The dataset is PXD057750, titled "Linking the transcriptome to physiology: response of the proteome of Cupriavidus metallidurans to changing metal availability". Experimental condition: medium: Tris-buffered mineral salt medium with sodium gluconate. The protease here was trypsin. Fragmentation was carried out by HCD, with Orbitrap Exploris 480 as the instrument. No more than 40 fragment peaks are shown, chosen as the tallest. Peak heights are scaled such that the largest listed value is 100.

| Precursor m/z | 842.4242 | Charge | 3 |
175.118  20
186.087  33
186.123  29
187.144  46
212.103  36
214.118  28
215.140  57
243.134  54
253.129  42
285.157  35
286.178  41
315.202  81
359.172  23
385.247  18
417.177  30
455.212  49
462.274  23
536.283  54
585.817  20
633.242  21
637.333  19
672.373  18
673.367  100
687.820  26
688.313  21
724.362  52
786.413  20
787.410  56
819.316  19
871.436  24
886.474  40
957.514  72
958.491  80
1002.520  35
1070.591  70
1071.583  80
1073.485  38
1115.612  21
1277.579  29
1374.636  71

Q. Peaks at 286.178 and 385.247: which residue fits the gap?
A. Gap of 99.069 observed, consistent with residue mass 99.068 for valine (V).

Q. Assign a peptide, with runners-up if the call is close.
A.
- TIAVQPELDIAPGFDSFSTPTYR 99%

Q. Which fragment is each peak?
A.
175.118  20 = y(1)
186.087  33 = n/a
186.123  29 = n/a
187.144  46 = a(2)
212.103  36 = n/a
214.118  28 = n/a
215.140  57 = b(2)
243.134  54 = n/a
253.129  42 = n/a
285.157  35 = n/a
286.178  41 = b(3)
315.202  81 = n/a
359.172  23 = n/a
385.247  18 = b(4)
417.177  30 = internal-PGFD
455.212  49 = internal-PELD
462.274  23 = n/a
536.283  54 = y(4)
585.817  20 = n/a
633.242  21 = n/a
637.333  19 = y(5)
672.373  18 = n/a
673.367  100 = n/a
687.820  26 = y(12)^2+
688.313  21 = n/a
724.362  52 = y(6)
786.413  20 = n/a
787.410  56 = n/a
819.316  19 = n/a
871.436  24 = y(7)
886.474  40 = n/a
957.514  72 = n/a
958.491  80 = n/a
1002.520  35 = n/a
1070.591  70 = n/a
1071.583  80 = n/a
1073.485  38 = y(9)
1115.612  21 = n/a
1277.579  29 = y(11)
1374.636  71 = y(12)
Likely co-fragmented peptide: DFKPIANVANVANVIAVNPNFPAK (3+), giving 315.20 y(3), 462.27 y(4), 672.37 b(6), 673.37 y(6), 786.41 b(7), 787.41 y(7), 886.47 y(8), 957.51 y(9)